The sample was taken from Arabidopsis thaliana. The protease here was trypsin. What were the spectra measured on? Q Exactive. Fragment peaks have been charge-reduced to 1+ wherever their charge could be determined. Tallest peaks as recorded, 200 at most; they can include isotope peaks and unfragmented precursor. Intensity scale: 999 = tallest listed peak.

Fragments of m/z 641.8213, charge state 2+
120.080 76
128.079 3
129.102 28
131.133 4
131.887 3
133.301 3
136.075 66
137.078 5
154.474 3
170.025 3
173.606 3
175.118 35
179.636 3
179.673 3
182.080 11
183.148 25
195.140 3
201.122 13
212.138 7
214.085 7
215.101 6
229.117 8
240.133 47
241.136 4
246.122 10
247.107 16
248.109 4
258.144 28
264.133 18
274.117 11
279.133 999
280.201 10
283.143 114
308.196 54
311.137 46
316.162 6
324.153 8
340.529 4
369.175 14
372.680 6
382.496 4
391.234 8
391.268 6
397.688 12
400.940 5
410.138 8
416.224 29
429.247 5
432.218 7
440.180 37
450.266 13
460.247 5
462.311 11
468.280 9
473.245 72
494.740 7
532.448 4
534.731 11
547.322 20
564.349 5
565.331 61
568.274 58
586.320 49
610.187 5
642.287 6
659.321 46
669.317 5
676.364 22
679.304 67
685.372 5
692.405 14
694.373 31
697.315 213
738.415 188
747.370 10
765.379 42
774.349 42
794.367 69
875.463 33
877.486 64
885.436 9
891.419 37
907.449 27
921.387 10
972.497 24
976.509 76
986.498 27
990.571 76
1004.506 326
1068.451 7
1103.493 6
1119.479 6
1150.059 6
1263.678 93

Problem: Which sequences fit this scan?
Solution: {"FYEKEPPIPY": "very strong"}

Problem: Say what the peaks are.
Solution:
  182.080 y1
  279.133 y2
  586.320 y5
  972.497 y8
  311.137 b2
  440.180 b3
  568.274 b4
  697.315 b5
  794.367 b6
  397.688 b6²⁺
  891.419 b7
  1004.506 b8
  679.304 b5-H2O
  986.498 b8-H2O
  283.143 a2
  669.317 a5
  976.509 a8
  240.133 internal-EK-H2O
  258.144 internal-EK
  308.196 internal-PPI
  324.153 internal-EPP
  120.080 imm(F)
  136.075 imm(Y)
  137.078 imm(Y) isotope
  241.136 internal-EK-H2O isotope

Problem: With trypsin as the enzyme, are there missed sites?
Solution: Missed after K4; count 1.

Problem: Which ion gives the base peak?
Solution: The ion at m/z 279.133 is y2, corresponding to the last 2 residues (PY), charge 1+.